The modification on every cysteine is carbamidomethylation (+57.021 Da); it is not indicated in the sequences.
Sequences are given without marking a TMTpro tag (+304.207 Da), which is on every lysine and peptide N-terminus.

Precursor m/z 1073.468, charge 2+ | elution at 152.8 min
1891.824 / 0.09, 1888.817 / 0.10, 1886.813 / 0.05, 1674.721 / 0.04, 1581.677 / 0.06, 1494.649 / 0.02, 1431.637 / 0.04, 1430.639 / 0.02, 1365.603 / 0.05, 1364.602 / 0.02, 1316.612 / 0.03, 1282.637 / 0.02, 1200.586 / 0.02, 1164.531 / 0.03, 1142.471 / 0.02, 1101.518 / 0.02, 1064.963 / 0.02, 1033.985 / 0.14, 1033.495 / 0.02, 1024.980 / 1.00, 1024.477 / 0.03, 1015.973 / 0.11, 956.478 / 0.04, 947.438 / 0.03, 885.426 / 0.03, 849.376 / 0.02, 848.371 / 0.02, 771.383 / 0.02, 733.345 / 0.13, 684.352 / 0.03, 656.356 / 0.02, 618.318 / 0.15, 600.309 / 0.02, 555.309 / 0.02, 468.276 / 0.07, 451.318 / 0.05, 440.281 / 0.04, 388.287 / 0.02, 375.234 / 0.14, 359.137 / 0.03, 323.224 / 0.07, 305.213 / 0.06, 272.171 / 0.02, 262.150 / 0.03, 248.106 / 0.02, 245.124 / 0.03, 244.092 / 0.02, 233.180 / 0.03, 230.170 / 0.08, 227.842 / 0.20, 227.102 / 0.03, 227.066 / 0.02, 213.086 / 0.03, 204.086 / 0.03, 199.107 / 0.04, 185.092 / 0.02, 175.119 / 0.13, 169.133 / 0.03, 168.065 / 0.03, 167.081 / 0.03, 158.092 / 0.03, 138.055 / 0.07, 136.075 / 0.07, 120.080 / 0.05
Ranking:
1. YSESNFS(+79.97)VDDQDLSR | 99%
Modified residues: phosphorylation on S7
Calculated mass: 2144.9224 Da
Bond coverage: 12 of 14
From protein: Brefeldin A-inhibited guanine nucleotide-exchange protein 3 (ARFGEF3, Q5TH69)
Species: Homo sapiens
Order not shown by the fragments: F6-S7, Q11-D12
Annotation: {"F immonium": 120.080, "Y immonium": 136.075, "y1-NH3": 158.092, "y1": 175.119, "y2-NH3": 245.124, "y2": 262.150, "whole tag": 305.213, "y3": 375.234, "a1": 440.281, "b1": 468.276, "b2": 555.309, "y5-H2O": 600.309, "y5": 618.318, "a3": 656.356, "b3": 684.352, "y6": 733.345, "b4": 771.383, "y7": 848.371, "y7 13C": 849.376, "b5": 885.426, "y8": 947.438, "precursor-H3PO4^2+": 1024.477, "b7-H3PO4": 1101.518, "b8-H3PO4": 1200.586, "y12-H3PO4": 1364.602, "b10-H3PO4": 1430.639}

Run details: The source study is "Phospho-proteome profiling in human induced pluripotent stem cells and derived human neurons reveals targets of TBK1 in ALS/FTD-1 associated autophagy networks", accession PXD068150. Sample: Homo sapiens. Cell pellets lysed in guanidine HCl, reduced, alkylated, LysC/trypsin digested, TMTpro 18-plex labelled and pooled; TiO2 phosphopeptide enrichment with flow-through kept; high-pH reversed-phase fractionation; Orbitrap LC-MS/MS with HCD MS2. Conditions of this sample: method: TMTpro 18-plex, Orbitrap HCD MS2. Enzyme: trypsin. The technique used to fragment the peptides was HCD.